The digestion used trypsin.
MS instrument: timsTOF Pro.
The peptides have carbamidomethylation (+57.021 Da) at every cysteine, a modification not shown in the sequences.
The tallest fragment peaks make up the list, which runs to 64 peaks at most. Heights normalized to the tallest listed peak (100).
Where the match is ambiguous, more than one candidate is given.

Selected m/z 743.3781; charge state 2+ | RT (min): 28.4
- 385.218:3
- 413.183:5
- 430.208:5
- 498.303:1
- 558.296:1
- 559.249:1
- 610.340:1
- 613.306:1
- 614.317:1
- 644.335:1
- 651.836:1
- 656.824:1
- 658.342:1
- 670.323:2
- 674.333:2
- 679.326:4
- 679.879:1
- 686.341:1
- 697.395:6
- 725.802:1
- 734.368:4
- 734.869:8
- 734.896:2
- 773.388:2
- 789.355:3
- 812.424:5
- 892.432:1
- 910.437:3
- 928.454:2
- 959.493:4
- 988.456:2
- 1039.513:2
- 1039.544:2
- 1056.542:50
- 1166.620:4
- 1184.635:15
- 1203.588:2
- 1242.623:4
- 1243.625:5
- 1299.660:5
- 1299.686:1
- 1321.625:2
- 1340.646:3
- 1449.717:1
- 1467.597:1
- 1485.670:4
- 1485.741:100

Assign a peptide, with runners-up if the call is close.
- WDKPFDAQLTHK (almost certain)

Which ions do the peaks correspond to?
385.218,y3
413.183,b3-NH3
430.208,b3
498.303,y4
559.249,int PFDAQ
670.323,b11 2+
674.333,b5
697.395,y6
734.368,precursor-H2O 2+
734.869,precursor-NH3 2+
789.355,b6
812.424,y7
959.493,y8
988.456,b8
1039.513,y9-NH3
1056.542,y9
1166.620,y10-H2O
1184.635,y10
1299.660,y11
1321.625,b11-H2O
1485.741,precursor